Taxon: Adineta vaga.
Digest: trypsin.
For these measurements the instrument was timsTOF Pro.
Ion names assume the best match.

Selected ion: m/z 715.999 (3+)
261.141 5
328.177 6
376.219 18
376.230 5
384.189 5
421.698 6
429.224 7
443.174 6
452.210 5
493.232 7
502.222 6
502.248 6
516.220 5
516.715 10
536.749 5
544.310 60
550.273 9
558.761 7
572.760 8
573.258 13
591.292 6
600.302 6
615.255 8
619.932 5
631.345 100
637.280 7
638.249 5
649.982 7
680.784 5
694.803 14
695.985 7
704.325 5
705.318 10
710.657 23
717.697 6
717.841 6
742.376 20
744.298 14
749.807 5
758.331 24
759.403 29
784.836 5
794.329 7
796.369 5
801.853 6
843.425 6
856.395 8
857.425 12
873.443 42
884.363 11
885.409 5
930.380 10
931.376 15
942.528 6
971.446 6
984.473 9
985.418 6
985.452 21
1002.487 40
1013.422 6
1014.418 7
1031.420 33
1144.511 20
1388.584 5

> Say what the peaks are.
y4 (376.219); y6 (544.310); y7 (631.345); y8 (759.403); y9 (873.443); y10 (1002.487); b6 (615.255); b7 (744.298); b8 (930.380); b9 (1031.420); b9²⁺ (516.220); b10 (1144.511); b10²⁺ (572.760); b11²⁺ (637.280); b13²⁺ (758.331); b14²⁺ (801.853); y8-NH3 (742.376); y10-H2O (984.473); y10-NH3 (985.452); y10-NH3²⁺ (493.232); y12-NH3²⁺ (600.302); b9-H2O (1013.422); int QSPA (384.189); b9-H2O iso1 (1014.418)

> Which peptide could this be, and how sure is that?
GDGTFHEWTIENQSPATGAK
ID confidence: almost certain

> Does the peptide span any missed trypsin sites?
No site was missed.

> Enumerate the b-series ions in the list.
b6, b7, b8, b9, b10, b11, b13 and b14.

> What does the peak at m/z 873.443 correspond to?
The peak at m/z 873.443 is the ion y9, which here means the last 9 residues (NQSPATGAK), charge 1+.

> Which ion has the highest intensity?
It is y7 at m/z 631.345: the last 7 residues (SPATGAK), charge 1+.